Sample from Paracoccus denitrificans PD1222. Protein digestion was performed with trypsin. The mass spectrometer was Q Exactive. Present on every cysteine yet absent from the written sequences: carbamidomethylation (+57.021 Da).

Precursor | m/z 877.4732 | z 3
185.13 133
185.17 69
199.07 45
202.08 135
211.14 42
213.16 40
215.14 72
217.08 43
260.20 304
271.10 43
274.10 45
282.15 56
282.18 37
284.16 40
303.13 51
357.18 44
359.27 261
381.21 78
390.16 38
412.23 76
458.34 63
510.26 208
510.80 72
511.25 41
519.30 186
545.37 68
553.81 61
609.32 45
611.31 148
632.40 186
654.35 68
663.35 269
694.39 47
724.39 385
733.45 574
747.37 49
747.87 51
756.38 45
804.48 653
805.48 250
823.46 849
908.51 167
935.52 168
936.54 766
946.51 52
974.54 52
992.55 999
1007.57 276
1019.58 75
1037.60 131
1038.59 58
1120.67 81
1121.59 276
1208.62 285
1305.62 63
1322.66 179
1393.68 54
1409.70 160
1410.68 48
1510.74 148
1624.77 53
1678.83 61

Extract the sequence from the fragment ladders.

Precursor neutral mass is 2629.398 Da (m/z 877.4732, charge state 3+).

y ions read from the C-terminal end; the starting point is water plus a proton (19.018):
y2 260.20: +241.18 = a gap consistent with K + L/I
y3 359.27: +99.07 = V
y4 458.34: +99.07 = V
y5 545.37: +87.03 = S
y6 632.40: +87.03 = S
y7 733.45: +101.05 = T
y8 804.48: +71.03 = A
y9 935.52: +131.04 = M
y10 992.55: +57.03 = G
y11 1121.59: +129.04 = E
y12 1208.62: +87.03 = S
y13 1322.66: +114.04 = N
y14 1409.70: +87.04 = S
y15 1510.74: +101.04 = T
Subtract the last y ion from the whole peptide (MH+): 1119.67 = unidentified residues

b series, reading in from the N-terminus, initial value a proton (1.007):
b2 185.13: +184.12 = a gap consistent with A + L/I
b3 282.18: +97.05 = P
b(n) 694.39: +412.21 = unidentified residues
b(n) 908.51: +214.12 = a gap consistent with L/I + T
b(n) 1007.57: +99.06 = V
b(n) 1120.67: +113.10 = L/I

Reading, N- to C-terminus: <gap 184.12>P<gap 412.21><gap 214.12>VLTSNSEGMATSSVV<gap 241.18> (unresolved stretches are given as masses). Leu and Ile weigh the same, so both are written L.

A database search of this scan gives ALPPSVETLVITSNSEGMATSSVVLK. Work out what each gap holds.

- AL: calculated 184.121, observed 184.12
- PSVE: calculated 412.196, observed 412.21
- TL: calculated 214.132, observed 214.12
- LK: calculated 241.179, observed 241.18
The peptide's calculated mass is 2629.388 Da.

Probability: 0.99
Ions assigned: 260.20 is y2, 359.27 is y3, 458.34 is y4, 545.37 is y5, 632.40 is y6, 733.45 is y7, 804.48 is y8, 935.52 is y9, 992.55 is y10, 1121.59 is y11, 1208.62 is y12, 1322.66 is y13, 1409.70 is y14, 1510.74 is y15, 185.13 is b2, 282.18 is b3, 694.39 is b7, 908.51 is b9, 1007.57 is b10, 1120.67 is b11, 974.54 is y10-H2O, 1305.62 is y13-NH3, 747.37 is y15-NH3++, 185.17 is internal LV-CO, 199.07 is internal SE-H2O, 202.08 is internal SN, 211.14 is internal LP, 213.16 is internal LV, 215.14 is internal TL, 217.08 is internal SE, 274.10 is internal SEG, 282.15 is internal PPS, 284.16 is internal PSV, 303.13 is internal TSN, 381.21 is internal PPSV, 390.16 is internal TSNS, 510.26 is internal PPSVE, 611.31 is internal PPSVET, 747.87 is y15-NH3++ M+1